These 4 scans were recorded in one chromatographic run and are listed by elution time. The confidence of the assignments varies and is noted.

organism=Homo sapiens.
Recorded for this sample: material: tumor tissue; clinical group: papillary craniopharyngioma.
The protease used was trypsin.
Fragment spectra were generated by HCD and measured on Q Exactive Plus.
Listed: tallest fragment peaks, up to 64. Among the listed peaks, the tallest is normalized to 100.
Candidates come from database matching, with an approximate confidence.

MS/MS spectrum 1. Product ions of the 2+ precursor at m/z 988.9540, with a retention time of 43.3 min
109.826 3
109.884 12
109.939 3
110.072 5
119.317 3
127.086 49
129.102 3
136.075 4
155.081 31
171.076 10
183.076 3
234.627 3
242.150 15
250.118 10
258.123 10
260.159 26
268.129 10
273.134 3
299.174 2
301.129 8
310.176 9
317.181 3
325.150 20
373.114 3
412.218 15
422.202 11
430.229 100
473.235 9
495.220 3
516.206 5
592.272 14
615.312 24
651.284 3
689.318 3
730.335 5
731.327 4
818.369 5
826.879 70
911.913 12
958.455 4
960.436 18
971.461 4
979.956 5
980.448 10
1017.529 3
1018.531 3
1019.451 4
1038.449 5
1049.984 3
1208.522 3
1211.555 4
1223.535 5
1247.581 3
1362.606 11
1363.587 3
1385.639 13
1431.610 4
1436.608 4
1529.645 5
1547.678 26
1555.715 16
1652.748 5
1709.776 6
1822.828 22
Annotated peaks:
* 260.159 = y2 +P[Oxidation]K
* 317.181 = y3 +G
* 430.229 = y4 +P[Oxidation]
* 615.312 = y6 +GQ
* 730.335 = y7 +D
* 1019.451 = y10 +TGM
* 1385.639 = y14
* 1555.715 = y16 +P[Oxidation]G
* 1652.748 = y17 +P
* 826.879 = y17²⁺
* 1709.776 = y18 +G
* 1822.828 = y19 +P[Oxidation]
* 911.913 = y19²⁺
* 960.436 = y20²⁺ +P
* 155.081 = b2 +GP
* 268.129 = b3 +P[Oxidation]
* 325.150 = b4 +G
* 422.202 = b5 +P
* 592.272 = b7 +P[Oxidation]G
* 689.318 = b8 +P
* 958.455 = b11 +P[Oxidation]GV
* 1247.581 = b14 +TGM
* 1362.606 = b15 +D
* 1547.678 = b17 +GQ
* 129.102 = y1-H2O
* 242.150 = y2-H2O
* 299.174 = y3-H2O
* 412.218 = y4-H2O
* 818.369 = y17-NH3²⁺
* 250.118 = b3-H2O
* 1529.645 = b17-H2O
* 127.086 = a2
* 979.956 = precursor-H2O²⁺
* 980.448 = precursor-NH3²⁺
* 171.076 = P[Oxidation]G internal
Matches:
- GPP[Oxidation]GPP[Oxidation]GPP[Oxidation]GVTGMDGQP[Oxidation]GP[Oxidation]K | fair
Observed mass: 1975.893 Da

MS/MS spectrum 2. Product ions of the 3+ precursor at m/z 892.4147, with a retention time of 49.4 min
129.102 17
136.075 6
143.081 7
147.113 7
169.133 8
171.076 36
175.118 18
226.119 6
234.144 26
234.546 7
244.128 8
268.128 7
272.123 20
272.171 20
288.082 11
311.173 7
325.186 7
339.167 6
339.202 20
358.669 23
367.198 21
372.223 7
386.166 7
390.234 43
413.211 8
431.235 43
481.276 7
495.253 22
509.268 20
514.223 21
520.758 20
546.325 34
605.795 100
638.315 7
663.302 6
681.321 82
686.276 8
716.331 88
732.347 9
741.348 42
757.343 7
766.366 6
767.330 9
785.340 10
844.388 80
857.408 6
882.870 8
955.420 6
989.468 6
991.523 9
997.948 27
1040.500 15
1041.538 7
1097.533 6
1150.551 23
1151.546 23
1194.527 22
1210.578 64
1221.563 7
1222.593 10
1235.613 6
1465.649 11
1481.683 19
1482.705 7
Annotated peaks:
* 175.118 = y1 +R
* 431.235 = y4 +AGQ
* 716.331 = y7 +P[Oxidation]GD
* 358.669 = y7²⁺
* 844.388 = y9 +GA
* 1040.500 = y11 +PV
* 520.758 = y11²⁺
* 1097.533 = y12 +G
* 1210.578 = y13 +P[Oxidation]
* 605.795 = y13²⁺
* 1481.683 = y16 +P[Oxidation]GT
* 741.348 = y16²⁺
* 997.948 = y22²⁺
* 681.321 = b8
* 1194.527 = b14
* 1465.649 = b17 +P[Oxidation]GT
* 732.347 = y16-H2O²⁺
* 663.302 = b8-H2O
* 143.081 = P[Oxidation]G-CO internal
* 171.076 = P[Oxidation]G internal
* 226.119 = GPA internal
* 268.128 = P[Oxidation]GP internal
* 272.123 = P[Oxidation]GT internal
* 311.173 = GPVG internal
* 325.186 = PVGA internal
* 339.167 = P[Oxidation]GPA internal
* 339.202 = PAGL internal
* 367.198 = P[Oxidation]GPV internal
* 386.166 = P[Oxidation]GSQ internal
* 495.253 = P[Oxidation]GPVGA internal
* 509.268 = P[Oxidation]GPAGL internal
* 514.223 = P[Oxidation]GSQGA internal
Matches:
- GDP[Oxidation]GPAGLP[Oxidation]GSQGAP[Oxidation]GTP[Oxidation]GPVGAP[Oxidation]GDAGQR | speculative
Observed mass: 2674.222 Da

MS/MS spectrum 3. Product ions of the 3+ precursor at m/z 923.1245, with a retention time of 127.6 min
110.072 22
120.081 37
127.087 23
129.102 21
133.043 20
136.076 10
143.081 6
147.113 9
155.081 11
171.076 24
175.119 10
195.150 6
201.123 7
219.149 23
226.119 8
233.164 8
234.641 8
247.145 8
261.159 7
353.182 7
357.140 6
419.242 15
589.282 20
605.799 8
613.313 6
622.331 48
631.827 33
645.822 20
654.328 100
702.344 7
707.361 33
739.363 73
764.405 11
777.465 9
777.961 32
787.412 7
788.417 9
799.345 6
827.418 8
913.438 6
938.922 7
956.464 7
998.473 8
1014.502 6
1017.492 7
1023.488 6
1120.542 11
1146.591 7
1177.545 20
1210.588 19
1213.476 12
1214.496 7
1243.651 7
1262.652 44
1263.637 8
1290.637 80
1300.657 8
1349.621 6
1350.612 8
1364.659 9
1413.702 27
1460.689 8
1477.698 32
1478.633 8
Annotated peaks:
* 175.119 = y1 +R
* 419.242 = y3 +PF
* 1210.588 = y10
* 605.799 = y10²⁺
* 654.328 = y11²⁺ +P
* 1364.659 = y12 +G
* 1477.698 = y13 +P[Oxidation]
* 739.363 = y13²⁺
* 155.081 = b2 +GP
* 764.405 = b8
* 1120.542 = b12
* 1177.545 = b13 +G
* 589.282 = b13²⁺
* 1290.637 = b14 +L
* 645.822 = b14²⁺
* 702.344 = b15²⁺ +P[Oxidation]
* 1460.689 = b16 +G
* 1023.488 = y8-NH3
* 1146.591 = y10-CH4SO
* 1243.651 = y11-CH4SO
* 622.331 = y11-CH4SO²⁺
* 707.361 = y13-CH4SO²⁺
* 127.087 = a2
* 1262.652 = a14
* 143.081 = P[Oxidation]G-CO internal
* 171.076 = P[Oxidation]G internal
* 357.140 = P[Oxidation]GAD internal
* 120.081 = Imm-F
Matches:
- GPP[Oxidation]GRP[Oxidation]GLP[Oxidation]GADGLP[Oxidation]GPP[Oxidation]GTM[Oxidation]LM[Oxidation]LPFR | speculative
Observed mass: 2766.352 Da

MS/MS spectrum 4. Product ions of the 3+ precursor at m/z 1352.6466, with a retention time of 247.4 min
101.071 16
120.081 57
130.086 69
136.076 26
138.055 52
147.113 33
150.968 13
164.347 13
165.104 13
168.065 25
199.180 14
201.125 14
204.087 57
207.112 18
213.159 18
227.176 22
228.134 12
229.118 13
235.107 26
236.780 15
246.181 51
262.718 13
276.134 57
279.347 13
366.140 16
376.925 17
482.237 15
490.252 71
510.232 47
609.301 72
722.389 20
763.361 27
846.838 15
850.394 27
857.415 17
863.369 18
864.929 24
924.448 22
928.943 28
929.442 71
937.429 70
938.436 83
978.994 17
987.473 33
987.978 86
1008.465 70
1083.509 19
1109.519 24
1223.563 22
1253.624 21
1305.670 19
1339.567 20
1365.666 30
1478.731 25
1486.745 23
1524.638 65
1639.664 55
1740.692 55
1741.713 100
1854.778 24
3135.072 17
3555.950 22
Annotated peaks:
* 147.113 = y1 +K
* 246.181 = y2 +V
* 490.252 = y4 +DE
* 763.361 = y6 +C[Carbamidomethyl]I
* 850.394 = y7 +S
* 937.429 = y8 +S
* 1008.465 = y9 +A
* 1109.519 = y10 +T
* 1223.563 = y11 +N
* 1524.638 = y14 +GED
* 1639.664 = y15 +D
* 1740.692 = y16 +T
* 235.107 = b2 +YA
* 510.232 = b4 +FQ
* 609.301 = b5 +V
* 722.389 = b6 +I
* 938.436 = b17²⁺
* 987.978 = b18²⁺ +V
* 130.086 = y1-NH3
* 864.929 = b16-H2O²⁺
* 929.442 = b17-H2O²⁺
* 207.112 = a2
* 482.237 = a4
* 199.180 = LL-CO internal
* 201.125 = LD-CO internal
* 213.159 = VI internal
* 227.176 = LL internal
* 228.134 = QV internal
* 229.118 = LD internal
* 276.134 = FQ internal
* 101.071 = Imm-Q
* 120.081 = Imm-F
* 136.076 = Imm-Y
Matches:
- YAFQVIGELHSQ[Deamidated]LDGSEVLLLTDGEDNTASSC[Carbamidomethyl]IDEVK via the M+2 peak | tentative
- YAFQVIGELHSQLDGSEVLLLTDGEDNTASSC[Carbamidomethyl]IDEVK via the M+3 peak | speculative
Observed mass: 4054.918 Da (M+2 peak)